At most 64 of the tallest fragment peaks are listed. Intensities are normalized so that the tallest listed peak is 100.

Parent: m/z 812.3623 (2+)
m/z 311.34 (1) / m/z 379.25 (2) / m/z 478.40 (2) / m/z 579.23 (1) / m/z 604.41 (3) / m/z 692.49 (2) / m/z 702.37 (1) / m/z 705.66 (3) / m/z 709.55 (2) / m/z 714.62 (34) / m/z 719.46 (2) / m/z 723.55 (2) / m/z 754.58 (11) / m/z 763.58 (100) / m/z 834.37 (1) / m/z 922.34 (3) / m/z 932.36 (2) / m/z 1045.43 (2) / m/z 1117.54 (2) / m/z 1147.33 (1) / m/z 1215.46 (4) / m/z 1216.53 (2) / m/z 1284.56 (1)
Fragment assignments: y3 379.25; y6 702.37; y9 1045.43; y11 1215.46; b8 922.34; y6-H3PO4 604.41; y7-H3PO4 719.46; y8-H3PO4 834.37; y11-H3PO4 1117.54; b3-H3PO4 311.34; b7-H3PO4 709.55; prec-H3PO4^2+ 763.58; y11 iso1 1216.53
Proposed sequence: KIS(ph)GILDDGS(ph)VGFR - almost certain, 99%
Elemental formula: C64H108N18O27P2 | Theoretical neutral mass: 1622.7107 Da | Matched intensity: 68% | Bond coverage: 4 of 13 | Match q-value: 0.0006 | Precursor neutral mass: 1622.710 Da

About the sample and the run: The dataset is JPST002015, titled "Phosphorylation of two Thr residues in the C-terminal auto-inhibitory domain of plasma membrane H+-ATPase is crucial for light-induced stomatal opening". Taxon: Arabidopsis thaliana. Recorded for this sample: material: guard cell protoplasts; extract: phosphopeptides (HAMMOC enrichment). Peptides were produced with trypsin as the protease. Which instrument? LTQ Orbitrap. Expect fragment mass errors of up to 0.5 m/z.